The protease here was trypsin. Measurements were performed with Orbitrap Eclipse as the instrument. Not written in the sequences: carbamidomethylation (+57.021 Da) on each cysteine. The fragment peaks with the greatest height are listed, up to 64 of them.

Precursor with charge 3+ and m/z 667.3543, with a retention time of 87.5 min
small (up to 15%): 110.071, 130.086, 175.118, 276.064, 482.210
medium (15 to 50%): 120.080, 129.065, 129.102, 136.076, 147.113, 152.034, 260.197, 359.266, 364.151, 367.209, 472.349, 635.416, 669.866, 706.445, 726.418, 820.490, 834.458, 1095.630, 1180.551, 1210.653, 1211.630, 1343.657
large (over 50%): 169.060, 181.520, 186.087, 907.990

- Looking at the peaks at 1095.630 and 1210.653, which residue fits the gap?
  The spacing of 115.023 matches aspartate (D), whose residue mass is 115.027.

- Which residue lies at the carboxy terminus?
  Residue: lysine (K).

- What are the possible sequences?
    GQFTDLKDFQNAYIVLK (prob. 99%)

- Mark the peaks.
  186.087 = b2 | 907.990 = y15++ | 169.060 = b2-NH3 | 120.080 = Imm-F | 834.458 = y14++ | 1210.653 = y10 | 260.197 = y2 | 129.102 = y1-H2O | 359.266 = y3 | 820.490 = y7 | 364.151 = internal-FTD | 136.076 = Imm-Y | 726.418 = y12++ | 1180.551 = b10 | 1095.630 = y9 | 147.113 = y1 | 472.349 = y4 | 635.416 = y5 | 669.866 = y11++ | 706.445 = y6 | 130.086 = y1-NH3